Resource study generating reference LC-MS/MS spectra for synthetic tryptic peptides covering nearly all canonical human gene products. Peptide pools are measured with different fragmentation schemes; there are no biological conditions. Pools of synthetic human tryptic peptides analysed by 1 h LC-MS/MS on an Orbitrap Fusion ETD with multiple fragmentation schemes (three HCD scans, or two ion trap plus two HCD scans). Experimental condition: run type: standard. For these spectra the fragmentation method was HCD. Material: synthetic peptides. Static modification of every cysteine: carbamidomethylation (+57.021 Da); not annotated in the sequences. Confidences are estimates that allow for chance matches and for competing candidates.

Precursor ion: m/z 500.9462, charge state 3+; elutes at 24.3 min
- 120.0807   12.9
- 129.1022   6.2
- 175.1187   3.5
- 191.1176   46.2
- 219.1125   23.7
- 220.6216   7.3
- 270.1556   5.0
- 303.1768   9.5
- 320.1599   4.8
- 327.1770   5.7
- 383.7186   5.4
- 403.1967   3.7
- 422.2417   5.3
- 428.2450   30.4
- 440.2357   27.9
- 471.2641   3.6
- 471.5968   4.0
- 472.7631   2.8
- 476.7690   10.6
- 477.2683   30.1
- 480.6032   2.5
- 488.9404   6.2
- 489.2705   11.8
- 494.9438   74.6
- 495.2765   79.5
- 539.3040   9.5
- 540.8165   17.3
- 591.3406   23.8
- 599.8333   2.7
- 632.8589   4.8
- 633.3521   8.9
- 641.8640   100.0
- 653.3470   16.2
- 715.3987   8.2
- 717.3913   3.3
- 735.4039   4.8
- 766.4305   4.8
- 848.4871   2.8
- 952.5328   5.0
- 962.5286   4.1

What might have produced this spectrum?
AFTTKSVLNVHQR [0.99]

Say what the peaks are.
immonium F: 120.08
y1: 175.12
a2: 191.12
b2: 219.11
y3^2+: 220.62
y4^2+: 270.16
y2: 303.18
b3: 320.16
y5^2+: 327.18
y6^2+: 383.72
b4-H2O: 403.20
y11^3+: 428.25
y3: 440.24
b9-H2O^2+: 472.76
y8^2+: 476.77
y12^3+: 477.27
precursor-H2O^3+: 494.94
precursor-NH3^3+: 495.28
y4: 539.30
y9^2+: 540.82
y10^2+: 591.34
b11^2+: 599.83
y11-H2O^2+: 632.86
y11-NH3^2+: 633.35
y11^2+: 641.86
y5: 653.35
y12^2+: 715.40
b7-H2O: 717.39
b7: 735.40
y6: 766.43
b8: 848.49
y8: 952.53
b9: 962.53